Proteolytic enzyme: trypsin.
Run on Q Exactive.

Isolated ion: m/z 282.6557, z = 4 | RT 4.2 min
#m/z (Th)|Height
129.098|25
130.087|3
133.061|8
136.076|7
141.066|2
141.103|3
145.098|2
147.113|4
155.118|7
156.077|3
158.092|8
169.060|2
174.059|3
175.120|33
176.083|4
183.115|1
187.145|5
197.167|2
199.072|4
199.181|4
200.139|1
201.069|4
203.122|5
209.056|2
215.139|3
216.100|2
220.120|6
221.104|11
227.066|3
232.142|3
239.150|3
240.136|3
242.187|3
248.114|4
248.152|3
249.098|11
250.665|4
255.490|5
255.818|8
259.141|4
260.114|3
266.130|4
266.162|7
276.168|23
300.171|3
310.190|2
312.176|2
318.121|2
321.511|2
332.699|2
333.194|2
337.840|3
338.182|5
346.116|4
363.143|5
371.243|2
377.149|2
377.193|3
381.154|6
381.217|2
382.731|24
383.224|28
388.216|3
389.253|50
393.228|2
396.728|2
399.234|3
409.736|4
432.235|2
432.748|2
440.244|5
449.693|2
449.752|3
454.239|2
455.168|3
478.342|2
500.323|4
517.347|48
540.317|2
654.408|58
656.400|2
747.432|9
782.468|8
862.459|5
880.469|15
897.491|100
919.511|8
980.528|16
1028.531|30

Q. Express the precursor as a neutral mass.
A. 1126.594 Da, which is the difference m/z − 1.00728 multiplied by 4.

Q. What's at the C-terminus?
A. Arginine, symbol R.

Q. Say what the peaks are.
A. 175.120 -> y1+ +R, 276.168 -> y2+ +T, 389.253 -> y3+ +L, 517.347 -> y4+ +K, 654.408 -> y5+ +H, 782.468 -> y6+ +Q, 897.491 -> y7+ +D, 1028.531 -> y8+ +M, 158.092 -> y1-NH3+, 259.141 -> y2-NH3+, 371.243 -> y3-H2O+, 500.323 -> y4-NH3+, 250.665 -> y4-NH3++, 382.731 -> y6-H2O++, 383.224 -> y6-NH3++, 880.469 -> y7-NH3+, 440.244 -> y7-H2O++, 203.122 -> a2+, 187.145 -> int(LT-CO), 215.139 -> int(LT), 242.187 -> int(KL), 266.162 -> int(HK), 381.154 -> int(DQH)

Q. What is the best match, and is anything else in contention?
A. VMDQHKLTR (confidence 0.99)

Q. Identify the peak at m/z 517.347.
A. m/z 517.347 is due to y4+, that is, the last 4 residues (KLTR), charge 1+.

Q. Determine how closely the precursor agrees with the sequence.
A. A theoretical m/z of 282.6552 puts the error at +1.8 ppm.